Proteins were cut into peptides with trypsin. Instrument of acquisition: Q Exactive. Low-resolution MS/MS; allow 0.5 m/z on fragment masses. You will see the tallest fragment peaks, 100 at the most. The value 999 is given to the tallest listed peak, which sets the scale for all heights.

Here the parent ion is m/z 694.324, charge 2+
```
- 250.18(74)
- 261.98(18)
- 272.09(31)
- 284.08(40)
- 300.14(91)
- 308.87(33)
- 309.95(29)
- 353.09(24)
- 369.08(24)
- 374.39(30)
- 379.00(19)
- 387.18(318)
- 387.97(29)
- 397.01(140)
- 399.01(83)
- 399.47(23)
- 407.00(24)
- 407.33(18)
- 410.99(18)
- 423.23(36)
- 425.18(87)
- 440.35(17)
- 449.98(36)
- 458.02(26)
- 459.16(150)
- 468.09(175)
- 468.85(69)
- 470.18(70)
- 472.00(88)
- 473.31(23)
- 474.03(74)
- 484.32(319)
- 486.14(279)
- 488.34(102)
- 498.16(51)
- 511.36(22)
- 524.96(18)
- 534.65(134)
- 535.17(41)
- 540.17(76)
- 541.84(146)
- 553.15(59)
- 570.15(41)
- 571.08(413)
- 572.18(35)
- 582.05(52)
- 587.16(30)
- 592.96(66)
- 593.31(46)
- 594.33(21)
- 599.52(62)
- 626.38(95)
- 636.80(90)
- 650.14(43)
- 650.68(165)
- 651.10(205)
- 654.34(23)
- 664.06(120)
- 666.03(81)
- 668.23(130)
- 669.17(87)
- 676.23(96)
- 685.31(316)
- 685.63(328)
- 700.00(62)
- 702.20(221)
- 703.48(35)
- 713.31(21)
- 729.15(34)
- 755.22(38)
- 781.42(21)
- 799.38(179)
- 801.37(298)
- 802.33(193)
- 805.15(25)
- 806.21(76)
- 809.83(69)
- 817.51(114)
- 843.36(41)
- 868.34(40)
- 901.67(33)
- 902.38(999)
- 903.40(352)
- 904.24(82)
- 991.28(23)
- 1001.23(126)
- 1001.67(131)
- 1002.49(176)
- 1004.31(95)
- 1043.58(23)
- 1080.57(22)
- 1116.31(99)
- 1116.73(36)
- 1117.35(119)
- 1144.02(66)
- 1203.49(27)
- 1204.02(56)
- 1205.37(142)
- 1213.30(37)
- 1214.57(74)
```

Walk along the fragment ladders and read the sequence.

Since the precursor at m/z 694.324 has charge 2+, its neutral mass is 1386.633 Da.

In the y series, reading runs from the C-terminus and begins at water plus a proton (19.018):
y? 397.01: +377.99 = a stretch that the mass alone does not identify
y? 484.32: +87.31 = S
y? 571.08: +86.76 = S
y? 702.20: +131.12 = M
y? 801.37: +99.17 = V
y? 902.38: +101.01 = T
y? 1001.67: +99.29 = V
y? 1116.31: +114.64 = D
y? 1203.49: +87.18 = S
From the final y ion to the full peptide (MH+): 184.15 = a gap (could be A + L/I, or P + S, in either order)

From a start of one proton (1.007), the b ions read from the N-terminal end:
b? 272.09: +271.08 = a gap (could be D + R, in either order)
b? 387.18: +115.09 = D
b? 486.14: +98.96 = V
b? 587.16: +101.02 = T
b? 817.51: +230.35 = a gap (could be D + D, or E + T, or M + V, in either order)
b? 991.28: +173.77 = perhaps S + S
The whole peptide (MH+ - H2O) lies 378.35 above the last b ion, matching a stretch that the mass alone does not identify

These steps get as far as {184.15}SDVTVMSS{377.99}, leaving the gaps open.

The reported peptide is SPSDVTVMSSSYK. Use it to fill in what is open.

184.15 = SP (calculated 184.085)
377.99 = SYK (calculated 378.190)
Peptide mass: 1386.634 Da (calculated).

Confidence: very strong
Peak annotations: {"397.01": "y3", "484.32": "y4", "571.08": "y5", "702.20": "y6", "801.37": "y7", "902.38": "y8", "1001.67": "y9", "1116.31": "y10", "1203.49": "y11", "650.68": "y12++", "272.09": "b3", "387.18": "b4", "486.14": "b5", "587.16": "b6", "817.51": "b8", "991.28": "b10", "553.15": "y5-H2O", "369.08": "b4-H2O", "468.09": "b5-H2O", "668.23": "b7-H2O", "799.38": "b8-H2O", "685.63": "precursor-H2O++", "572.18": "y5 M+1", "802.33": "y7 M+1", "903.40": "y8 M+1"}